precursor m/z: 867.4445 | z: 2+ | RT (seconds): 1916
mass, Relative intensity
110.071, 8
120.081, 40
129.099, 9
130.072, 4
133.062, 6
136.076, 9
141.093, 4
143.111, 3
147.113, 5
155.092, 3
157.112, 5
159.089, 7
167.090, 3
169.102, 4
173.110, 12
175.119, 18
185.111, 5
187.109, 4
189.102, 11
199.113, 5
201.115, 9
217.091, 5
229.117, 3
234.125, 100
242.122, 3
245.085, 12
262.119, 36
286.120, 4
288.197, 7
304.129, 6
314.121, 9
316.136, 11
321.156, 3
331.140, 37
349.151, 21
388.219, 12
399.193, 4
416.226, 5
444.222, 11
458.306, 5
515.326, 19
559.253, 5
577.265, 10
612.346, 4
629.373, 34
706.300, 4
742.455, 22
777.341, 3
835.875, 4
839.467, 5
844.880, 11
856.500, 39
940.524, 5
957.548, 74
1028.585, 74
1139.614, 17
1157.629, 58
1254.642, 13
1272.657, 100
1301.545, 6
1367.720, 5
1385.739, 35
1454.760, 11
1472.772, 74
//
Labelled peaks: 1272.657 [y12], 234.125 [a2], 1472.772 [y14], 957.548 [y9], 1028.585 [y10], 1157.629 [y11], 120.081 [F immonium], 856.500 [y8], 331.140 [b3-H2O], 262.119 [b2], 1385.739 [y13], 629.373 [y6], 742.455 [y7], 349.151 [b3], 515.326 [y5], 175.119 [y1], 1139.614 [y11-H2O], 1254.642 [y12-H2O], 1454.760 [y14-H2O], 444.222 [b4-H2O], 577.265 [b5], 839.467 [y8-NH3], 940.524 [y9-NH3], 559.253 [b5-H2O], 458.306 [y4], 1367.720 [y13-H2O], 612.346 [y6-NH3], 706.300 [b6], 321.156 [a3], 777.341 [b7], 229.117 [int(LD)]
Peptide call: (+57.02)-GFSLDEATNLNGGLLR
Estimated probability: 0.65
Other possibilities: other (0.35)
Observed mass: 1732.874 Da

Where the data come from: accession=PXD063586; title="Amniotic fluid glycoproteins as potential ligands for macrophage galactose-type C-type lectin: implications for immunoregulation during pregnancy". organism=Homo sapiens. The study tests whether human amniotic fluid glycoproteins bind the macrophage galactose-type C-type lectin (MGL, CLEC10A), a possible immunoregulatory route during pregnancy. Amniotic fluid proteins were isolated by MGL pull-down and by the GalNAc-binding lectins WFL and VVL, and identified by LC-MS/MS. MGL-isolated proteins were also separated by gel into fractions. Sample conditions: material: amniotic fluid. Cleaved with trypsin. Instrument of acquisition: Orbitrap Exploris 480.